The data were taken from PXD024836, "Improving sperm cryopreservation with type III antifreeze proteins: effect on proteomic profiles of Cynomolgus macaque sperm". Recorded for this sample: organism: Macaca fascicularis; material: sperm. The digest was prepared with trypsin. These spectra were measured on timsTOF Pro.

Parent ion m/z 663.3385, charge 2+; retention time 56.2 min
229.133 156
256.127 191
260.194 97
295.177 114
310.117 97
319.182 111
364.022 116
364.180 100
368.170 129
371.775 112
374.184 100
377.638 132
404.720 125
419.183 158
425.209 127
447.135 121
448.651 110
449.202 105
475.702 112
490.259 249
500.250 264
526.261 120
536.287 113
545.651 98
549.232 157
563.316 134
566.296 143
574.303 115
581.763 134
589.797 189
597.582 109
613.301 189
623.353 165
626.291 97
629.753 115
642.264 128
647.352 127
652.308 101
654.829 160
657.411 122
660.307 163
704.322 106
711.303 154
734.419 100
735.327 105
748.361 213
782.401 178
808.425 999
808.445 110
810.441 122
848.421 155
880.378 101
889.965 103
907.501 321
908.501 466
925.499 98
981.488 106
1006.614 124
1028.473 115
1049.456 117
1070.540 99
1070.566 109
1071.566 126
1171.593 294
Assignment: GPTYVWTFNLK
Est. probability: 0.99
Chemical formula: C65H92N14O16; Matched intensity: 19%; Bond coverage: 5 of 10; Neutral mass: 1324.662 Da; Residues whose order the peaks leave open: G1-P2, W6-N9, L10-K11
Peak labels: 260.194 y2+ +LK | 808.445 y6+ | 404.720 y6++ | 907.501 y7+ +V | 1070.566 y8+ +Y | 1171.593 y9+ +T | 256.127 b3+ +GPT | 500.250 b5-H2O+ | 1049.456 b9-NH3+ | 654.829 parent-NH3++ | 1071.566 y8+ M+1